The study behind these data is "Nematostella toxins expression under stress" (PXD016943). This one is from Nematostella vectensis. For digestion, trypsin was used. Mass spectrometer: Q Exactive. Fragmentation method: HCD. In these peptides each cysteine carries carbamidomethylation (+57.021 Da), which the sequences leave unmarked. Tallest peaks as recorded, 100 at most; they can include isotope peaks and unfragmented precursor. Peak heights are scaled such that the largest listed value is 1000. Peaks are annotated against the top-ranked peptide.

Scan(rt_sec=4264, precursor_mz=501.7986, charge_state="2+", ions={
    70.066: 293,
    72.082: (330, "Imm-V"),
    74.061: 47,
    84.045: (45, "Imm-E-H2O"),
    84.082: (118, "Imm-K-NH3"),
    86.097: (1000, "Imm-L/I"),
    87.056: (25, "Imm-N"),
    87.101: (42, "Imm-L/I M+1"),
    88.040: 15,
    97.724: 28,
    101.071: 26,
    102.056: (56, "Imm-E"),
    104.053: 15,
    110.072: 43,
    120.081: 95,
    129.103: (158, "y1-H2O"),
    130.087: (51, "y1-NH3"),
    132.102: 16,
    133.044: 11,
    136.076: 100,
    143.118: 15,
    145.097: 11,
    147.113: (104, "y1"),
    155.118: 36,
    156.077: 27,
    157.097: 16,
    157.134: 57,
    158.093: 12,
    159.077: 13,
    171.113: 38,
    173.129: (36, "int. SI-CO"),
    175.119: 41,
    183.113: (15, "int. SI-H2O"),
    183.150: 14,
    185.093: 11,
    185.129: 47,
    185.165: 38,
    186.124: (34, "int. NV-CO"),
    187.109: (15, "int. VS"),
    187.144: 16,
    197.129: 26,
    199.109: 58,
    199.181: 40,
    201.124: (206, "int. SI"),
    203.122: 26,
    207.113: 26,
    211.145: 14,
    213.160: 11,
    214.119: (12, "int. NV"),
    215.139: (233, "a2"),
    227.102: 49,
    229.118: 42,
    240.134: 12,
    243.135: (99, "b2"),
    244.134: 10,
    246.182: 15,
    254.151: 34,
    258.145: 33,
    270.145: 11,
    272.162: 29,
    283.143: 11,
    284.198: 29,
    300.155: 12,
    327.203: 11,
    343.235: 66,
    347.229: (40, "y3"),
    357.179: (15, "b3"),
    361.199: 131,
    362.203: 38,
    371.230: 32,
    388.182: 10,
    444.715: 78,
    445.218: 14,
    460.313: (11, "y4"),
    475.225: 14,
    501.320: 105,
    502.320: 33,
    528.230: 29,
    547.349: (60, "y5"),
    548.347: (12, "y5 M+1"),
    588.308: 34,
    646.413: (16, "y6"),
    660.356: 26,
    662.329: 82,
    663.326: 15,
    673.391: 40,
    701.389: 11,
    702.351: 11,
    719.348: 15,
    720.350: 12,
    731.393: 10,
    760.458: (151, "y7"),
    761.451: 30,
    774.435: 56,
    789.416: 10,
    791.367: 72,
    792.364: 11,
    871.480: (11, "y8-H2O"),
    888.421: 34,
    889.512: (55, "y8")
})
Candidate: IENVSISLK (confident)
Formula: C44H79N11O15
Calculated monoisotopic mass: 1001.5757 Da
Precursor mass error: +6.9 ppm
Source protein: Calponin-homology (CH) domain-containing protein (NEMVEDRAFT_v1g239614, A7RNL3)
Residues: 425-433
Species: Nematostella vectensis
Observed mass: 1001.583 Da